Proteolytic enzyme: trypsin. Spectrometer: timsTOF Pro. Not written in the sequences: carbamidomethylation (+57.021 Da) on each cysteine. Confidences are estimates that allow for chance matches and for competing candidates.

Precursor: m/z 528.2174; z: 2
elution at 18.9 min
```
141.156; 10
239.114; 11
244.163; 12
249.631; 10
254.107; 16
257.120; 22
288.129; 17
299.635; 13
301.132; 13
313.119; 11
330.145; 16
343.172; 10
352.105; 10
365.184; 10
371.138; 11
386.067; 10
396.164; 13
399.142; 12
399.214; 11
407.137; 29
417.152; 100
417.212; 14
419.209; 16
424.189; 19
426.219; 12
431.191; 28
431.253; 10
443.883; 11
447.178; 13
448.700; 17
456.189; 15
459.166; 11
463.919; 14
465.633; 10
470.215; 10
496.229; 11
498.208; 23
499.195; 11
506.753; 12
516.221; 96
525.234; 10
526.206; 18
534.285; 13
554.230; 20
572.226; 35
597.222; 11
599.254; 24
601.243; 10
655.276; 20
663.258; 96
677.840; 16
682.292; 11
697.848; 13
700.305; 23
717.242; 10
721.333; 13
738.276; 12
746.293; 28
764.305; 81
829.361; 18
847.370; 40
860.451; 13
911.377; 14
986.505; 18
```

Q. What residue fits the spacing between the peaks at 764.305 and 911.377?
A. gap=147.072; residue=phenylalanine (F); residue mass=147.068

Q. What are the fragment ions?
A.
257.12,y2
417.15,y3
516.22,y4
663.26,y5
764.31,y6
911.38,y7
456.19,y7(2+)
239.11,y2-18
399.14,y3-18
498.21,y4-18
599.25,y5-64
700.31,y6-64
746.29,y6-18
847.37,y7-64
424.19,y7-64(2+)
447.18,y7-18(2+)
407.14,int. M[+15.9949]VC

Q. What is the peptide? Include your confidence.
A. SGFTM[+15.9949]VCTH - confident

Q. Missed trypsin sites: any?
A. No missed cleavages.